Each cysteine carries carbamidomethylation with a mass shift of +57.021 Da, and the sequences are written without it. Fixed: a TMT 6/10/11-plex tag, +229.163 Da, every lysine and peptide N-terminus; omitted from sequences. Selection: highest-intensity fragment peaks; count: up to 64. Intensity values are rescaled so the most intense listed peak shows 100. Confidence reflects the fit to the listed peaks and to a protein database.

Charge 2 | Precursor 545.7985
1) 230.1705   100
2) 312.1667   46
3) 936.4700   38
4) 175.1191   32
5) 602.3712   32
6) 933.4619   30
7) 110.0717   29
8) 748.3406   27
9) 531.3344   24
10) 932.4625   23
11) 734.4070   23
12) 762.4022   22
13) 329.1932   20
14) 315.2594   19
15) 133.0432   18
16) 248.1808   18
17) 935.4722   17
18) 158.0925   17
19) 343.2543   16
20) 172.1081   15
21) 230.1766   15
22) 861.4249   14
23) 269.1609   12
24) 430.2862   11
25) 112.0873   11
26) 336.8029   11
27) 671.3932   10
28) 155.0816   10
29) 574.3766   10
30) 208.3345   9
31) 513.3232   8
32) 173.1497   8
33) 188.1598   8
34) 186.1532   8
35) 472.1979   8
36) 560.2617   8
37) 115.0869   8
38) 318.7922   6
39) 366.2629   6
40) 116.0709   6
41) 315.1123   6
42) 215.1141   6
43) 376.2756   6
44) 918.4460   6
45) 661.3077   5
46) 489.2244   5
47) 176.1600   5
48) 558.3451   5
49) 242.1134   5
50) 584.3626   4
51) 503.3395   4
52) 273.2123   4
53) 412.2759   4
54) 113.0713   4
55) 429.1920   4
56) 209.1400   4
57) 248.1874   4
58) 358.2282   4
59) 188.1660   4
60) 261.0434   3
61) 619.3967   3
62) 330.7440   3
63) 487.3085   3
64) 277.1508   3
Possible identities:
1) LSTACPGR [99%]
Error: +1.9 ppm
Share of listed intensity explained: 57%
Cleavages seen: 6 of 7
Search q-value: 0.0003
Source protein: Exportin-2 (CSE1L, P55060)
Protein positions: 935-942
Observed mass: 1089.582 Da
Order not fixed by the main ion series: P6-G7
Peak identities: 112.09 -> Imm-R-NH3, 133.04 -> Imm-C(cam), 158.09 -> y1-NH3, 175.12 -> y1, 215.11 -> y2-NH3, 230.17 -> tag ion, 312.17 -> y3-NH3, 315.11 -> int(CPG), 315.26 -> a1, 329.19 -> y3, 343.25 -> b1, 412.28 -> b2-H2O, 430.29 -> b2, 472.20 -> y4-NH3, 489.22 -> y4, 503.34 -> a3, 513.32 -> b3-H2O, 531.33 -> b3, 560.26 -> y5, 574.38 -> a4, 584.36 -> b4-H2O, 602.37 -> b4, 661.31 -> y6, 734.41 -> a5, 748.34 -> y7, 762.40 -> b5

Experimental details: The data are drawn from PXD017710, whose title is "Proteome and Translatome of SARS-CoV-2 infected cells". Species of origin: Homo sapiens. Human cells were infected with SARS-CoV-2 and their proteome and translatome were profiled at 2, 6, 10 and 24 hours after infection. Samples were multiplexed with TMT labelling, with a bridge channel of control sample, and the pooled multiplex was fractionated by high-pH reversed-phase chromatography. Conditions of this sample: run type: fraction series; material: cells; fraction: 8. Cleavage enzyme: trypsin. Fragmentation: HCD; instrument: Q Exactive HF.